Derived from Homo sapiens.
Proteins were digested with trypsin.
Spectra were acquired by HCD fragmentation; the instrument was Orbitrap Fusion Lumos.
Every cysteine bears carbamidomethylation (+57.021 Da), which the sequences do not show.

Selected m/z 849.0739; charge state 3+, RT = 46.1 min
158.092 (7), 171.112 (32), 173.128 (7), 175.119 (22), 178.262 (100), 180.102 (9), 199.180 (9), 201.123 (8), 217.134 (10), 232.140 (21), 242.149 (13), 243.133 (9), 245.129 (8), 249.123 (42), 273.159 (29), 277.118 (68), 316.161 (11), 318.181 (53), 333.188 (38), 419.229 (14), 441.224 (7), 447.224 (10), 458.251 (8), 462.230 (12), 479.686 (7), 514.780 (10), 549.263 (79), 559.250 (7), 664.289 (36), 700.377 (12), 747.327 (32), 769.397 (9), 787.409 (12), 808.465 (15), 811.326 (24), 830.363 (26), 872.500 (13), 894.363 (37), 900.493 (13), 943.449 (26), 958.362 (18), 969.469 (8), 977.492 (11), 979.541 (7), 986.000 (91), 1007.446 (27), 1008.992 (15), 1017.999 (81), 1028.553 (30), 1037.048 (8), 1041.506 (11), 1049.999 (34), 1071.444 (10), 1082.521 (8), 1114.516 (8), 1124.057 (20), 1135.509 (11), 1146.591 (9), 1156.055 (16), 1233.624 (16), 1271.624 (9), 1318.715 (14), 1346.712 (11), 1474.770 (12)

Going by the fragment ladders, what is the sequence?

With a charge of 3+, the precursor at m/z 849.0739 amounts to 2544.200 Da as a neutral molecule.

y series, read from the C-terminus, beginning at water plus a proton (19.018):
y1 175.119: +156.101 = R
y2 232.140: +57.021 = G
y3 333.188: +101.048 = T
y4 462.230: +129.042 = E
y5 549.263: +87.033 = S
y6 664.289: +115.026 = D
y7 811.326: +147.037 = M(+15.99)
y8 958.362: +147.036 = M(+15.99)
y9 1071.444: +113.082 = L/I
End of the y ladder to MH+: 1473.76 = an unassigned stretch

From the N-terminus, the b series, with one proton (1.007) as its origin:
b2 171.112: +170.105 = a gap that fits A + V, or G + L/I (order open)
b3 318.181: +147.069 = F
b4 447.224: +129.043 = E
b ion 1146.591: +699.367 = an unassigned stretch
b ion 1233.624: +87.033 = S
b ion 1346.712: +113.088 = L/I
b ion 1474.770: +128.058 = Q

From these steps alone: [170.105 Da]FE[699.367 Da]SLQLM(ox)M(ox)DSETGR. Read L as L or I.

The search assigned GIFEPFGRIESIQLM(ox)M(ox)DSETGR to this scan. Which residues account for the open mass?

170.105 Da is GI, whose residues add up to 170.106.
699.367 Da is PFGRIE, whose residues add up to 699.370.
The peptide's calculated mass is 2544.199 Da.

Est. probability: 0.99
Fragment ions:
1017.999  y18-CH4SO 2+
549.263  y5
318.181  b3
333.188  y3
894.363  y8-CH4SO
664.289  y6
1049.999  y18 2+
171.112  b2
747.327  y7-CH4SO
1007.446  y9-CH4SO
811.326  y7
175.119  y1
232.140  y2
958.362  y8
1233.624  b11
419.229  a4
1318.715  a12
1474.770  b13
462.230  y4
700.377  int. PFGRIE
1346.712  b12
1135.509  y10-CH4SO
316.161  y3-NH3
447.224  b4
1071.444  y9
1146.591  b10
458.251  int. PFGR
1082.521  y19-CH4SO 2+
1114.516  y19 2+
479.686  y8 2+
158.092  y1-NH3